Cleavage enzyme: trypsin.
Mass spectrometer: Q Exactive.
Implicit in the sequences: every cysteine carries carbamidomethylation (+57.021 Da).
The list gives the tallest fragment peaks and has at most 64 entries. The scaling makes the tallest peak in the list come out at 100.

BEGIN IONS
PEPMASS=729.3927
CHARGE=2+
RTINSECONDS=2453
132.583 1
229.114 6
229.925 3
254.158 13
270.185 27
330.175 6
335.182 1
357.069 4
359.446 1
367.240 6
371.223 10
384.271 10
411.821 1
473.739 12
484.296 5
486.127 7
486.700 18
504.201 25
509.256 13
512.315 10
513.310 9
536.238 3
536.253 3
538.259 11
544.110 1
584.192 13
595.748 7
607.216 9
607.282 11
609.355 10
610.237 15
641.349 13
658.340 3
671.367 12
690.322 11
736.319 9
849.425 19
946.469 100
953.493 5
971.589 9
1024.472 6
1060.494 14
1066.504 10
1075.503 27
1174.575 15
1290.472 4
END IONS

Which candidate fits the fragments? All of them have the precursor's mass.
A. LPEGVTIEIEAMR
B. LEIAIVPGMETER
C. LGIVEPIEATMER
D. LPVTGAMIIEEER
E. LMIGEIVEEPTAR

C - LGIVEPIEATMER. Count of matched b and y ions: 0 for A, 0 for B, 11 for C, 0 for D and 0 for E.

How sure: very high
Peak identities: y8 2+ 473.739, b5 512.315, y4 536.253, y9 2+ 538.259, y5 607.282, b6 609.355, y6 736.319, y7 849.425, y8 946.469, y9 1075.503, y10 1174.575